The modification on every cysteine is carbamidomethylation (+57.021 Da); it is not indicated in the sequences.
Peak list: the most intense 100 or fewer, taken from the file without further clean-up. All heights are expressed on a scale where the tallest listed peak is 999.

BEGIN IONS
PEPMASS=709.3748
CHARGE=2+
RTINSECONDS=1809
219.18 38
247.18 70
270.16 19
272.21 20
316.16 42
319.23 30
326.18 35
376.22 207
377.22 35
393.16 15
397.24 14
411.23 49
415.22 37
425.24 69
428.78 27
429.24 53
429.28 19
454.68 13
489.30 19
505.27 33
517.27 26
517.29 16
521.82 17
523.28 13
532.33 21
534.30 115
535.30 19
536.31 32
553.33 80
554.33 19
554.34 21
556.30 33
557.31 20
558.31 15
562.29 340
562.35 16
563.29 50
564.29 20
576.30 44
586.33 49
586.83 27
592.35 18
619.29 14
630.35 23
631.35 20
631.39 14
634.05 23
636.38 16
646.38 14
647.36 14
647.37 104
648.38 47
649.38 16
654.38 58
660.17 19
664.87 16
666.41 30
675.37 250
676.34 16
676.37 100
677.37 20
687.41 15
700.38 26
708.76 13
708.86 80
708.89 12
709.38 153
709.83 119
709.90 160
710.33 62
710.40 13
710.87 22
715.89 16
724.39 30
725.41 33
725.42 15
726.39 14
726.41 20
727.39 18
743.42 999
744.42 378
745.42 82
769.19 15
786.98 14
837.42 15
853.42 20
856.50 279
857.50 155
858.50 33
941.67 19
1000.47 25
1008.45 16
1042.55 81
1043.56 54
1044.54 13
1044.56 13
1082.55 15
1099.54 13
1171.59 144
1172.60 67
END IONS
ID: FVEWIPNNVKTA
Est. probability: 0.99
Mods: none
Molecular formula: C67H100N16O18
Monoisotopic mass: 1416.7402 Da
Precursor mass error: -3.6 ppm
Precursor neutral mass: 1416.735 Da
Residues whose order the peaks leave open: F1-V2, P6-N7, K10-A12
Ion assignments: 743.42 (y(7)) | 744.42 (y(7) iso1) | 562.29 (b(4)) | 856.50 (y(8)) | 675.37 (b(5)) | 376.22 (b(3)) | 857.50 (y(8) iso1) | 1171.59 (y(10)) | 534.30 (a(4)) | 647.37 (a(5)) | 1042.55 (y(9)) | 247.18 (b(2)) | 1172.60 (y(10) iso1) | 1043.56 (y(9) iso1) | 586.33 (y(10)^2+) | 219.18 (a(2)) | 377.22 (b(3) iso1) | 725.41 (y(7)-H2O) | 319.23 (y(3)) | 428.78 (y(8)^2+) | 700.38 (p-H2O^2+) | 1000.47 (b(8)) | 532.33 (y(5)) | 676.34 (b(5) iso1)

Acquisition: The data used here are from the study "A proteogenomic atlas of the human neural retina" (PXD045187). The sample was obtained from Homo sapiens. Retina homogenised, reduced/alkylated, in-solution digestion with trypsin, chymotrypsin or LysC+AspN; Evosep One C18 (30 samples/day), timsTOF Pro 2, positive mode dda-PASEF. Sample details: material: neural retina; clinical group: healthy (no visual impairment). Digestion of the proteins employed chymotrypsin. Data acquired on timsTOF Pro 2. Low-resolution MS/MS; allow 0.5 m/z on fragment masses.